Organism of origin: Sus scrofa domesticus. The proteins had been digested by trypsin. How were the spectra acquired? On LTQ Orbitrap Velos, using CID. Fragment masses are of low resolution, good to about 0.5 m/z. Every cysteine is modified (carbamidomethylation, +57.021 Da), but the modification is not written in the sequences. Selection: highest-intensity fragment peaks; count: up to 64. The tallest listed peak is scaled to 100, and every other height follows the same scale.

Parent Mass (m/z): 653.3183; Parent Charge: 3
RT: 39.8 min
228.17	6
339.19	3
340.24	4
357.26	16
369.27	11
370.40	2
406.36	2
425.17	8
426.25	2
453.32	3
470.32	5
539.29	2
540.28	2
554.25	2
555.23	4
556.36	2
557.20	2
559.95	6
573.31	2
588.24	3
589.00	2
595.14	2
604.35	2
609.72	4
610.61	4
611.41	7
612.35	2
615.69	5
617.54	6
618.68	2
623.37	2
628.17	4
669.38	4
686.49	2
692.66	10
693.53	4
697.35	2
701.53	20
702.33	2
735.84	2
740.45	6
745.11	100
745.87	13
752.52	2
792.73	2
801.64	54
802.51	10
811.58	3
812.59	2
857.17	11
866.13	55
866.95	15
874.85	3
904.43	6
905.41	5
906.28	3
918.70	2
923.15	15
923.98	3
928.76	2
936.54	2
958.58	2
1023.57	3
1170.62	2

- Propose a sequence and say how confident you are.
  {"INELSEPGCFAEGGKPPR": "high, 99%"}

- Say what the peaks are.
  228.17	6 b2
339.19	3 b3-H2O
340.24	4 b3-NH3
357.26	16 b3
369.27	11 y3
370.40	2 y3 13C
406.36	2 unassigned
425.17	8 unassigned
426.25	2 unassigned
453.32	3 b4-NH3
470.32	5 b4
539.29	2 unassigned
540.28	2 b5-NH3
554.25	2 unassigned
555.23	4 unassigned
556.36	2 unassigned
557.20	2 b5
559.95	6 y10^2
573.31	2 unassigned
588.24	3 y11^2
589.00	2 unassigned
595.14	2 unassigned
604.35	2 unassigned
609.72	4 unassigned
610.61	4 unassigned
611.41	7 y6
612.35	2 y6 13C
615.69	5 unassigned
617.54	6 unassigned
618.68	2 unassigned
623.37	2 unassigned
628.17	4 unassigned
669.38	4 b6-NH3
686.49	2 b6
692.66	10 y13-H2O^2
693.53	4 unassigned
697.35	2 unassigned
701.53	20 y13^2
702.33	2 unassigned
735.84	2 unassigned
740.45	6 y7
745.11	100 y14^2
745.87	13 unassigned
752.52	2 unassigned
792.73	2 unassigned
801.64	54 y15^2
802.51	10 unassigned
811.58	3 y8
812.59	2 y8 13C
857.17	11 y16-H2O^2
866.13	55 y16^2
866.95	15 unassigned
874.85	3 unassigned
904.43	6 unassigned
905.41	5 unassigned
906.28	3 unassigned
918.70	2 unassigned
923.15	15 y17^2
923.98	3 unassigned
928.76	2 unassigned
936.54	2 unassigned
958.58	2 y9
1023.57	3 unassigned
1170.62	2 unassigned

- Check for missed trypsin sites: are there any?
  Missed cleavages: none.

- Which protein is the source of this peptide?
  Zonadhesin (ZAN, Q28983), residues 1355 to 1372; it is shared, with other genes numbering 8.

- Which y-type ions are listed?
  y3, y6, y7, y8, y9, y10, y11, y13, y14, y15, y16 and y17.

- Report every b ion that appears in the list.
  b2, b3, b4, b5 and b6.